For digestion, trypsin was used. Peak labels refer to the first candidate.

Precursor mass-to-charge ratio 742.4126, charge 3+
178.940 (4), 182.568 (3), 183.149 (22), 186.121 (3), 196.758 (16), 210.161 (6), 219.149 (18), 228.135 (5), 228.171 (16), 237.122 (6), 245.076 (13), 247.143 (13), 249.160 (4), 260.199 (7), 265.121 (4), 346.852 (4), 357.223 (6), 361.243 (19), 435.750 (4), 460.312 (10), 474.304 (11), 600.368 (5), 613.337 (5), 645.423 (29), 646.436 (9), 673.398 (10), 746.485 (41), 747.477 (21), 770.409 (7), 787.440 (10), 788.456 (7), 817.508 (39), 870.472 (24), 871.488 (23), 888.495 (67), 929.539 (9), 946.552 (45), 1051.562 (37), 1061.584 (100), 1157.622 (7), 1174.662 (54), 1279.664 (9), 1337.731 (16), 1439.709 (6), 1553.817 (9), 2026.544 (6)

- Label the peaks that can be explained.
  260.199 y2, 361.243 y3, 460.312 y4, 645.423 y6, 746.485 y7, 817.508 y8, 946.552 y9, 1061.584 y10, 1174.662 y11, 1337.731 y12, 228.171 b2, 474.304 b4, 673.398 b6, 787.440 b7, 888.495 b8, 1051.562 b9, 1279.664 b11, 929.539 y9-NH3, 1157.622 y11-NH3, 210.161 b2-H2O, 357.223 b3-H2O, 770.409 b7-NH3, 870.472 b8-H2O, 435.750 b8-H2O^2, 186.121 internal-GK, 219.149 internal-VF-CO, 228.135 internal-VQ, 245.076 internal-DE, 247.143 internal-VF

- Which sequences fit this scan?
  KVFVQANTYLDEATGKVTLK
Reliability: high
Lower-ranked matches: none close

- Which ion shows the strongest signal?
  m/z: 1061.584 | Ion: y10 | Description: the last 10 residues (DEATGKVTLK), charge 1+

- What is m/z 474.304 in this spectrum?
  What appears at m/z 474.304 is b4, namely the first 4 residues (KVFV), charge 1+.

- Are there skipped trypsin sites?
  Missed after K1 and K16; count 2.

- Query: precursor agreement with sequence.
  Theory gives m/z 742.4107; the error is then +2.5 ppm.